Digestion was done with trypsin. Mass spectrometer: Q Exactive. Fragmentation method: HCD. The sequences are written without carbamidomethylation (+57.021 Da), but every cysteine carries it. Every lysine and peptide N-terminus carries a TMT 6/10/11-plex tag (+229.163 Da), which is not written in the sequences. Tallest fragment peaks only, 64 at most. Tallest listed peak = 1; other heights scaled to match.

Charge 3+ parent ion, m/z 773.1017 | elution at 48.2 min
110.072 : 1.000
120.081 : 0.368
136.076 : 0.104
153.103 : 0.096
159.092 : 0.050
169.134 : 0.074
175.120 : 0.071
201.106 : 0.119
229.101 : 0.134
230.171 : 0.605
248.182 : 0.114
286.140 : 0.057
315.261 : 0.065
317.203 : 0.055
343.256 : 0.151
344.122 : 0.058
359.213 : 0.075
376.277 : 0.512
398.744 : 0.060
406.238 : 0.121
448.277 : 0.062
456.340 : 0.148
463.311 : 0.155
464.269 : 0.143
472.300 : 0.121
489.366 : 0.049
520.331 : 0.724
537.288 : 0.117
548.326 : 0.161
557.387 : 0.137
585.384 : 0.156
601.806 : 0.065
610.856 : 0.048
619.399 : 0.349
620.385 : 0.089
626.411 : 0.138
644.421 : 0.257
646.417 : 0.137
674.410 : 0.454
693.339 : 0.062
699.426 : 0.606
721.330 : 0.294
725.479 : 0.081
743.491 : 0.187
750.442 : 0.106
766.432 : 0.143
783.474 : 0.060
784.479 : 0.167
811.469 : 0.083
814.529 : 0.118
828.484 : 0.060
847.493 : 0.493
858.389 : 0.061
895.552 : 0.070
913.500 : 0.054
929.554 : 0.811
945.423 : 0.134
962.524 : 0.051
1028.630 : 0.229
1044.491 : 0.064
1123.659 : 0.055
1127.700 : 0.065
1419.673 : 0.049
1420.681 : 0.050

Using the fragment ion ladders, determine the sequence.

A neutral mass of 2316.283 Da follows from the precursor at m/z 773.1017 with charge 3+.

The y ions, taken from the C-terminus, build up from water plus a proton (19.018):
y1 376.277: +357.259 = K(+229.16)
y2 463.311: +87.034 = S
y3 520.331: +57.020 = G
y4 619.399: +99.068 = V
y5 750.442: +131.043 = M
y6 847.493: +97.051 = P
y7 962.524: +115.031 = D
End of the y ladder to MH+: 1354.77 = residues left unassigned

b series, read from the N-terminus, beginning at a proton (1.007):
b1 343.256: +342.249 = L/I with the terminal +229.16
b2 456.340: +113.084 = L/I
b3 557.387: +101.047 = T
b4 644.421: +87.034 = S
b5 743.491: +99.070 = V
b6 814.529: +71.038 = A
b7 929.554: +115.025 = D
b8 1028.630: +99.076 = V
b9 1127.700: +99.070 = V

From b 1127.700, y 962.524 and the neutral mass: 228.07 = perhaps M + P, or N + N (order unknown)

Together the steps give LLTSVADVV<gap 228.07>DPMVGSK, with each open stretch written as its mass. Any L could be I.

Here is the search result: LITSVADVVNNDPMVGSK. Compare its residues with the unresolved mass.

The gap of 228.07 is NN, calculated 228.086.
Total: 2316.276 Da calculated, 2316.283 Da from the precursor.

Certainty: almost certain
Interpreted peaks: 201.106 internal-PM-CO, 229.101 internal-PM, 230.171 whole tag, 286.140 internal-VAD, 315.261 a1, 343.256 b1, 344.122 internal-NND, 376.277 y1, 456.340 b2, 463.311 y2, 520.331 y3, 557.387 b3, 619.399 y4, 626.411 b4-H2O, 644.421 b4, 725.479 b5-H2O, 743.491 b5, 750.442 y5, 814.529 b6, 847.493 y6, 929.554 b7, 962.524 y7, 1028.630 b8, 1127.700 b9